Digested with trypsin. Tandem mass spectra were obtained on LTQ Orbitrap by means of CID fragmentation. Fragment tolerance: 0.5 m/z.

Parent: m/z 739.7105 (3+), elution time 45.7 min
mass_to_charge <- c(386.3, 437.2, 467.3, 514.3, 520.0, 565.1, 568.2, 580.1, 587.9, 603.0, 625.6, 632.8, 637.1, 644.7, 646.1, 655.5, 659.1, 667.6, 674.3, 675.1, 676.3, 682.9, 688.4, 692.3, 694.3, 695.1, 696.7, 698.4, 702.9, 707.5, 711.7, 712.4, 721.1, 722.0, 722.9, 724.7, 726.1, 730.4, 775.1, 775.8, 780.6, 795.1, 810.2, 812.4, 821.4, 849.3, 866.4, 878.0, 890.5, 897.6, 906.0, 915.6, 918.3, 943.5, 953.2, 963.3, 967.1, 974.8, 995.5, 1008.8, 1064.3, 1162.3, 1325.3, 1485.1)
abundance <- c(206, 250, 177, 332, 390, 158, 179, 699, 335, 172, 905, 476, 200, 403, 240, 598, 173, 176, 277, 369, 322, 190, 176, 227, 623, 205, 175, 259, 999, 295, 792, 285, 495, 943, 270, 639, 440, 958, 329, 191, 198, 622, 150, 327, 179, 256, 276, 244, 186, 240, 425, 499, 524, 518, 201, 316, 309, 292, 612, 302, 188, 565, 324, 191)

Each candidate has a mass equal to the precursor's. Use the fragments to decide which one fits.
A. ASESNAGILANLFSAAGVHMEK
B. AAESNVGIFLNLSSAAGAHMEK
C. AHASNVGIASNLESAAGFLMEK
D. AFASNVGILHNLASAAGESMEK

Answer: C
A count of matched b and y ions gives 3 for A, 2 for B, 18 for C and 2 for D.

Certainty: very strong
Fragment annotation: 711.7 (b15++), 580.1 (b6), 795.1 (y7), 655.5 (y12++), 632.8 (b13++), 906.0 (b19++), 520.0 (y4), 866.4 (y8), 849.3 (b18++ or y8-NH3), 953.2 (y9), 637.1 (b7), 775.8 (b17++), 1064.3 (y10-H2O or y21-H2O++), 821.4 (b9), 568.2 (b12++), 810.2 (y16-H2O++)